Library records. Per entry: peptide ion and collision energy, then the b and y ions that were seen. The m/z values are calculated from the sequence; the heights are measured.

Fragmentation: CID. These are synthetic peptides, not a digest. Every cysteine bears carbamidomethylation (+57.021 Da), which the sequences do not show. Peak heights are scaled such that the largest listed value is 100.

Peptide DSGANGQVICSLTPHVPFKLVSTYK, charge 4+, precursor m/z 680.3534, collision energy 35
m/z 1516.852 | rel_int 1 | id y13
m/z 1415.805 | rel_int 1 | id y12
m/z 1400.647 | rel_int 1 | id b14
m/z 1286.647 | rel_int 1 | id b24^2
m/z 1258.670 | rel_int 1 | id y23^2
m/z 1202.547 | rel_int 1 | id b12
m/z 1181.693 | rel_int 1 | id y10
m/z 1137.619 | rel_int 1 | id y20^2
m/z 1109.109 | rel_int 2 | id y19^2
m/z 1089.463 | rel_int 1 | id b11
m/z 1082.625 | rel_int 2 | id y9
m/z 1061.541 | rel_int 1 | id b20^2
m/z 1045.079 | rel_int 10 | id y18^2
m/z 995.545 | rel_int 17 | id y17^2
m/z 985.572 | rel_int 3 | id y8
m/z 939.003 | rel_int 21 | id y16^2
m/z 868.460 | rel_int 11 | id y24^3
m/z 867.417 | rel_int 4 | id b17^2
m/z 858.988 | rel_int 27 | id y15^2
m/z 858.100 | rel_int 5 | id b24^3
m/z 842.400 | rel_int 11 | id b9
m/z 839.449 | rel_int 53 | id y23^3
m/z 838.503 | rel_int 4 | id y7
m/z 815.472 | rel_int 18 | id y14^2
m/z 803.746 | rel_int 5 | id b23^3
m/z 796.763 | rel_int 100 | id y21^3
m/z 770.063 | rel_int 4 | id b22^3
m/z 769.357 | rel_int 7 | id b15^2
m/z 758.930 | rel_int 48 | id y13^2
m/z 758.749 | rel_int 48 | id y20^3
m/z 741.053 | rel_int 7 | id b21^3
m/z 729.316 | rel_int 12 | id b8
m/z 710.408 | rel_int 5 | id y6
m/z 708.406 | rel_int 32 | id y12^2
m/z 697.055 | rel_int 17 | id y18^3
m/z 630.248 | rel_int 25 | id b7
m/z 626.338 | rel_int 31 | id y16^3
m/z 591.350 | rel_int 7 | id y10^2
m/z 572.994 | rel_int 11 | id y15^3
m/z 543.984 | rel_int 2 | id y14^3
m/z 541.816 | rel_int 5 | id y9^2
m/z 506.289 | rel_int 17 | id y13^3
m/z 502.189 | rel_int 5 | id b6
m/z 498.256 | rel_int 3 | id y4
m/z 493.289 | rel_int 8 | id y8^2
m/z 472.606 | rel_int 4 | id y12^3
m/z 445.168 | rel_int 5 | id b5
m/z 440.255 | rel_int 3 | id y11^3
m/z 411.224 | rel_int 2 | id y3
m/z 394.569 | rel_int 1 | id y10^3
m/z 361.546 | rel_int 1 | id y9^3
m/z 331.125 | rel_int 6 | id b4
m/z 329.195 | rel_int 1 | id y8^3
m/z 310.176 | rel_int 1 | id y2
m/z 299.166 | rel_int 1 | id y5^2
m/z 280.173 | rel_int 1 | id y7^3
m/z 260.088 | rel_int 4 | id b3
m/z 206.116 | rel_int 1 | id y3^2
m/z 203.066 | rel_int 1 | id b2

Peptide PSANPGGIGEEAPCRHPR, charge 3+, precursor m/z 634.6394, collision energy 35
m/z 1435.686 | rel_int 1 | id y13
m/z 1208.559 | rel_int 1 | id y10
m/z 1177.548 | rel_int 1 | id b13
m/z 1151.537 | rel_int 1 | id y9
m/z 1080.496 | rel_int 1 | id b12
m/z 1022.495 | rel_int 1 | id y8
m/z 1009.458 | rel_int 2 | id b11
m/z 902.929 | rel_int 29 | id y17^2
m/z 893.452 | rel_int 2 | id y7
m/z 880.416 | rel_int 1 | id b10
m/z 864.400 | rel_int 1 | id b17^2
m/z 859.413 | rel_int 39 | id y16^2
m/z 823.894 | rel_int 24 | id y15^2
m/z 822.415 | rel_int 1 | id y6
m/z 815.873 | rel_int 3 | id b16^2
m/z 766.873 | rel_int 100 | id y14^2
m/z 751.373 | rel_int 1 | id b9
m/z 725.362 | rel_int 1 | id y5
m/z 718.347 | rel_int 10 | id y13^2
m/z 694.352 | rel_int 1 | id b8
m/z 689.836 | rel_int 4 | id y12^2
m/z 661.325 | rel_int 2 | id y11^2
m/z 604.783 | rel_int 10 | id y10^2
m/z 581.268 | rel_int 2 | id b7
m/z 576.272 | rel_int 1 | id y9^2
m/z 565.332 | rel_int 1 | id y4
m/z 524.246 | rel_int 1 | id b6
m/z 511.751 | rel_int 9 | id y8^2
m/z 467.225 | rel_int 1 | id b5
m/z 447.230 | rel_int 8 | id y7^2
m/z 411.711 | rel_int 1 | id y6^2
m/z 409.231 | rel_int 1 | id y3
m/z 370.172 | rel_int 8 | id b4
m/z 363.185 | rel_int 1 | id y5^2
m/z 283.169 | rel_int 1 | id y4^2
m/z 272.172 | rel_int 1 | id y2
m/z 256.129 | rel_int 2 | id b3
m/z 205.119 | rel_int 1 | id y3^2
m/z 185.092 | rel_int 1 | id b2

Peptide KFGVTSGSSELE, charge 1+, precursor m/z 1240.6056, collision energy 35
m/z 1112.511 | rel_int 1 | id y11
m/z 1093.552 | rel_int 100 | id b11
m/z 980.468 | rel_int 4 | id b10
m/z 965.442 | rel_int 6 | id y10
m/z 908.421 | rel_int 1 | id y9
m/z 851.426 | rel_int 39 | id b9
m/z 809.352 | rel_int 1 | id y8
m/z 764.394 | rel_int 3 | id b8
m/z 708.305 | rel_int 1 | id y7
m/z 677.362 | rel_int 1 | id b7
m/z 621.273 | rel_int 1 | id y6
m/z 620.340 | rel_int 1 | id b6
m/z 564.251 | rel_int 1 | id y5
m/z 533.308 | rel_int 1 | id b5
m/z 477.219 | rel_int 1 | id y4
m/z 432.261 | rel_int 1 | id b4
m/z 390.187 | rel_int 1 | id y3

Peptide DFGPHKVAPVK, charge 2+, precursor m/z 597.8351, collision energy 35
m/z 1048.557 | rel_int 14 | id b10
m/z 949.489 | rel_int 1 | id b9
m/z 932.568 | rel_int 4 | id y9
m/z 875.546 | rel_int 2 | id y8
m/z 852.436 | rel_int 18 | id b8
m/z 781.399 | rel_int 5 | id b7
m/z 778.493 | rel_int 2 | id y7
m/z 682.331 | rel_int 4 | id b6
m/z 641.434 | rel_int 7 | id y6
m/z 554.236 | rel_int 4 | id b5
m/z 540.322 | rel_int 100 | id y10^2
m/z 524.782 | rel_int 13 | id b10^2
m/z 513.340 | rel_int 6 | id y5
m/z 475.248 | rel_int 2 | id b9^2
m/z 466.787 | rel_int 30 | id y9^2
m/z 438.277 | rel_int 7 | id y8^2
m/z 426.722 | rel_int 1 | id b8^2
m/z 417.177 | rel_int 1 | id b4
m/z 414.271 | rel_int 7 | id y4
m/z 391.203 | rel_int 1 | id b7^2
m/z 389.750 | rel_int 5 | id y7^2
m/z 343.234 | rel_int 12 | id y3
m/z 321.221 | rel_int 1 | id y6^2
m/z 320.124 | rel_int 1 | id b3
m/z 263.103 | rel_int 1 | id b2
m/z 257.173 | rel_int 1 | id y5^2
m/z 246.181 | rel_int 1 | id y2

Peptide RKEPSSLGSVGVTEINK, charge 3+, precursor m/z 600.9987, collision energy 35
m/z 1427.749 | rel_int 1 | id b14
m/z 1203.658 | rel_int 1 | id y12
m/z 1197.659 | rel_int 1 | id b12
m/z 1116.626 | rel_int 1 | id y11
m/z 1098.590 | rel_int 1 | id b11
m/z 1041.569 | rel_int 1 | id b10
m/z 1003.542 | rel_int 14 | id y10
m/z 946.520 | rel_int 9 | id y9
m/z 942.500 | rel_int 3 | id b9
m/z 859.488 | rel_int 13 | id y8
m/z 855.468 | rel_int 5 | id b8
m/z 827.942 | rel_int 12 | id b16^2
m/z 798.447 | rel_int 5 | id b7
m/z 770.920 | rel_int 10 | id b15^2
m/z 760.420 | rel_int 100 | id y7
m/z 758.896 | rel_int 2 | id y15^2
m/z 714.378 | rel_int 10 | id b14^2
m/z 703.398 | rel_int 20 | id y6
m/z 694.375 | rel_int 3 | id y14^2
m/z 685.363 | rel_int 3 | id b6
m/z 649.857 | rel_int 5 | id b13^2
m/z 604.330 | rel_int 2 | id y5
m/z 558.817 | rel_int 2 | id y11^2
m/z 549.799 | rel_int 13 | id b11^2
m/z 521.288 | rel_int 37 | id b10^2
m/z 511.299 | rel_int 2 | id b4
m/z 503.282 | rel_int 17 | id y4
m/z 502.275 | rel_int 1 | id y10^2
m/z 473.764 | rel_int 2 | id y9^2
m/z 471.754 | rel_int 10 | id b9^2
m/z 430.248 | rel_int 3 | id y8^2
m/z 428.238 | rel_int 5 | id b8^2
m/z 414.246 | rel_int 8 | id b3
m/z 399.727 | rel_int 12 | id b7^2
m/z 374.240 | rel_int 6 | id y3
m/z 352.203 | rel_int 1 | id y6^2
m/z 343.185 | rel_int 1 | id b6^2
m/z 299.669 | rel_int 1 | id b5^2
m/z 285.203 | rel_int 2 | id b2
m/z 261.156 | rel_int 6 | id y2
m/z 256.153 | rel_int 1 | id b4^2
m/z 252.145 | rel_int 1 | id y4^2

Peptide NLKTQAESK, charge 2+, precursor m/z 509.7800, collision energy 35
m/z 904.510 | rel_int 2 | id y8
m/z 872.447 | rel_int 7 | id b8
m/z 791.426 | rel_int 77 | id y7
m/z 785.415 | rel_int 44 | id b7
m/z 663.331 | rel_int 100 | id y6
m/z 656.373 | rel_int 4 | id b6
m/z 585.336 | rel_int 4 | id b5
m/z 562.283 | rel_int 13 | id y5
m/z 457.277 | rel_int 14 | id b4
m/z 452.759 | rel_int 18 | id y8^2
m/z 436.727 | rel_int 1 | id b8^2
m/z 434.225 | rel_int 8 | id y4
m/z 396.217 | rel_int 42 | id y7^2
m/z 393.211 | rel_int 1 | id b7^2
m/z 363.187 | rel_int 4 | id y3
m/z 356.229 | rel_int 4 | id b3
m/z 332.169 | rel_int 1 | id y6^2
m/z 328.690 | rel_int 1 | id b6^2
m/z 293.171 | rel_int 1 | id b5^2
m/z 234.145 | rel_int 46 | id y2
m/z 229.142 | rel_int 1 | id b4^2
m/z 228.134 | rel_int 12 | id b2
m/z 147.113 | rel_int 1 | id y1

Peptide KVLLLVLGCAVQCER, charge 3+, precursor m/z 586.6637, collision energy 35
m/z 1294.792 | rel_int 1 | id b12
m/z 1191.561 | rel_int 1 | id y10
m/z 1166.733 | rel_int 12 | id b11
m/z 1092.492 | rel_int 2 | id y9
m/z 1067.665 | rel_int 22 | id b10
m/z 996.627 | rel_int 10 | id b9
m/z 979.408 | rel_int 26 | id y8
m/z 922.387 | rel_int 16 | id y7
m/z 836.597 | rel_int 20 | id b8
m/z 815.444 | rel_int 3 | id y14^2
m/z 792.436 | rel_int 66 | id b14^2
m/z 779.575 | rel_int 32 | id b7
m/z 765.910 | rel_int 9 | id y13^2
m/z 762.356 | rel_int 27 | id y6
m/z 727.915 | rel_int 41 | id b13^2
m/z 709.368 | rel_int 12 | id y12^2
m/z 691.319 | rel_int 69 | id y5
m/z 666.491 | rel_int 68 | id b6
m/z 652.826 | rel_int 23 | id y11^2
m/z 647.899 | rel_int 59 | id b12^2
m/z 596.284 | rel_int 54 | id y10^2
m/z 592.251 | rel_int 90 | id y4
m/z 567.423 | rel_int 100 | id b5
m/z 546.750 | rel_int 80 | id y9^2
m/z 534.336 | rel_int 82 | id b10^2
m/z 498.817 | rel_int 16 | id b9^2
m/z 490.208 | rel_int 46 | id y8^2
m/z 464.192 | rel_int 89 | id y3
m/z 461.697 | rel_int 30 | id y7^2
m/z 454.339 | rel_int 29 | id b4
m/z 418.802 | rel_int 12 | id b8^2
m/z 390.291 | rel_int 9 | id b7^2
m/z 381.682 | rel_int 15 | id y6^2
m/z 346.163 | rel_int 28 | id y5^2
m/z 341.255 | rel_int 9 | id b3
m/z 333.749 | rel_int 4 | id b6^2
m/z 304.162 | rel_int 14 | id y2
m/z 296.629 | rel_int 20 | id y4^2
m/z 284.215 | rel_int 2 | id b5^2
m/z 232.600 | rel_int 4 | id y3^2
m/z 228.171 | rel_int 4 | id b2
m/z 175.119 | rel_int 9 | id y1
m/z 171.131 | rel_int 1 | id b3^2

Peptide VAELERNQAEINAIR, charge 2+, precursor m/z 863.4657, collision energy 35
m/z 1555.819 | rel_int 1 | id y13
m/z 1551.812 | rel_int 50 | id b14
m/z 1438.729 | rel_int 24 | id b13
m/z 1426.776 | rel_int 2 | id y12
m/z 1367.691 | rel_int 12 | id b12
m/z 1253.648 | rel_int 21 | id b11
m/z 1184.649 | rel_int 7 | id y10
m/z 1140.564 | rel_int 91 | id b10
m/z 1028.548 | rel_int 63 | id y9
m/z 1011.522 | rel_int 20 | id b9
m/z 940.485 | rel_int 13 | id b8
m/z 914.505 | rel_int 26 | id y8
m/z 813.932 | rel_int 30 | id y14^2
m/z 812.426 | rel_int 12 | id b7
m/z 786.447 | rel_int 34 | id y7
m/z 778.413 | rel_int 17 | id y13^2
m/z 776.410 | rel_int 11 | id b14^2
m/z 719.868 | rel_int 20 | id b13^2
m/z 715.410 | rel_int 34 | id y6
m/z 713.892 | rel_int 95 | id y12^2
m/z 698.383 | rel_int 34 | id b6
m/z 684.349 | rel_int 6 | id b12^2
m/z 657.350 | rel_int 7 | id y11^2
m/z 627.328 | rel_int 6 | id b11^2
m/z 592.828 | rel_int 100 | id y10^2
m/z 586.367 | rel_int 74 | id y5
m/z 570.786 | rel_int 12 | id b10^2
m/z 542.282 | rel_int 4 | id b5
m/z 506.265 | rel_int 8 | id b9^2
m/z 473.283 | rel_int 20 | id y4
m/z 413.239 | rel_int 7 | id b4
m/z 359.240 | rel_int 6 | id y3
m/z 300.155 | rel_int 7 | id b3
m/z 288.203 | rel_int 5 | id y2

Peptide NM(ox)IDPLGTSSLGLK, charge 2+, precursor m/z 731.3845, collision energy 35
m/z 1315.656 | rel_int 6 | id b13
m/z 1202.572 | rel_int 5 | id b12
m/z 1200.683 | rel_int 46 | id y12
m/z 1145.551 | rel_int 4 | id b11
m/z 1087.599 | rel_int 56 | id y11
m/z 1032.467 | rel_int 1 | id b10
m/z 972.572 | rel_int 100 | id y10
m/z 945.435 | rel_int 4 | id b9
m/z 875.520 | rel_int 3 | id y9
m/z 858.403 | rel_int 10 | id b8
m/z 762.436 | rel_int 26 | id y8
m/z 757.355 | rel_int 4 | id b7
m/z 705.414 | rel_int 16 | id y7
m/z 700.333 | rel_int 26 | id b6
m/z 674.363 | rel_int 6 | id y13^2
m/z 604.366 | rel_int 13 | id y6
m/z 600.845 | rel_int 11 | id y12^2
m/z 587.249 | rel_int 4 | id b5
m/z 544.303 | rel_int 1 | id y11^2
m/z 517.334 | rel_int 6 | id y5
m/z 490.197 | rel_int 42 | id b4
m/z 486.790 | rel_int 4 | id y10^2
m/z 438.263 | rel_int 1 | id y9^2
m/z 430.302 | rel_int 3 | id y4
m/z 375.170 | rel_int 10 | id b3
m/z 353.211 | rel_int 1 | id y7^2
m/z 317.218 | rel_int 5 | id y3
m/z 262.086 | rel_int 25 | id b2
m/z 260.197 | rel_int 6 | id y2

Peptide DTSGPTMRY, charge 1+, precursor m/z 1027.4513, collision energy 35
m/z 912.424 | rel_int 100 | id y8
m/z 846.377 | rel_int 7 | id b8
m/z 811.377 | rel_int 3 | id y7
m/z 724.345 | rel_int 2 | id y6
m/z 690.276 | rel_int 1 | id b7
m/z 667.323 | rel_int 2 | id y5
m/z 570.270 | rel_int 1 | id y4
m/z 559.236 | rel_int 1 | id b6
m/z 469.223 | rel_int 2 | id y3
m/z 458.188 | rel_int 1 | id b5
m/z 361.135 | rel_int 1 | id b4
m/z 338.182 | rel_int 1 | id y2
m/z 304.114 | rel_int 1 | id b3

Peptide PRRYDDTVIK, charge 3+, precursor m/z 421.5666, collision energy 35
m/z 1003.496 | rel_int 1 | id b8
m/z 904.427 | rel_int 1 | id b7
m/z 853.430 | rel_int 1 | id y7
m/z 803.379 | rel_int 1 | id b6
m/z 690.367 | rel_int 1 | id y6
m/z 688.353 | rel_int 1 | id b5
m/z 583.320 | rel_int 1 | id y9^2
m/z 575.340 | rel_int 4 | id y5
m/z 573.326 | rel_int 1 | id b4
m/z 558.793 | rel_int 100 | id b9^2
m/z 505.269 | rel_int 1 | id y8^2
m/z 502.251 | rel_int 68 | id b8^2
m/z 460.313 | rel_int 5 | id y4
m/z 452.717 | rel_int 10 | id b7^2
m/z 427.219 | rel_int 1 | id y7^2
m/z 410.262 | rel_int 1 | id b3
m/z 359.265 | rel_int 1 | id y3
m/z 344.680 | rel_int 22 | id b5^2
m/z 288.174 | rel_int 1 | id y5^2
m/z 287.166 | rel_int 1 | id b4^2
m/z 260.197 | rel_int 3 | id y2
m/z 254.161 | rel_int 1 | id b2
m/z 205.635 | rel_int 1 | id b3^2
m/z 180.136 | rel_int 1 | id y3^2
m/z 147.113 | rel_int 6 | id y1

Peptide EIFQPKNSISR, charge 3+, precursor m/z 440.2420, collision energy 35
m/z 1057.568 | rel_int 1 | id b9
m/z 944.484 | rel_int 1 | id b8
m/z 929.516 | rel_int 1 | id y8
m/z 857.452 | rel_int 1 | id b7
m/z 801.458 | rel_int 1 | id y7
m/z 743.409 | rel_int 1 | id b6
m/z 704.405 | rel_int 1 | id y6
m/z 615.314 | rel_int 1 | id b5
m/z 595.338 | rel_int 1 | id y10^2
m/z 576.310 | rel_int 15 | id y5
m/z 572.803 | rel_int 1 | id b10^2
m/z 538.796 | rel_int 52 | id y9^2
m/z 518.261 | rel_int 1 | id b4
m/z 465.262 | rel_int 39 | id y8^2
m/z 462.267 | rel_int 11 | id y4
m/z 401.233 | rel_int 100 | id y7^2
m/z 375.235 | rel_int 11 | id y3
m/z 372.208 | rel_int 32 | id b6^2
m/z 352.706 | rel_int 2 | id y6^2
m/z 288.659 | rel_int 4 | id y5^2
m/z 262.151 | rel_int 23 | id y2
m/z 243.134 | rel_int 2 | id b2
m/z 231.637 | rel_int 1 | id y4^2
m/z 188.121 | rel_int 1 | id y3^2
m/z 175.119 | rel_int 1 | id y1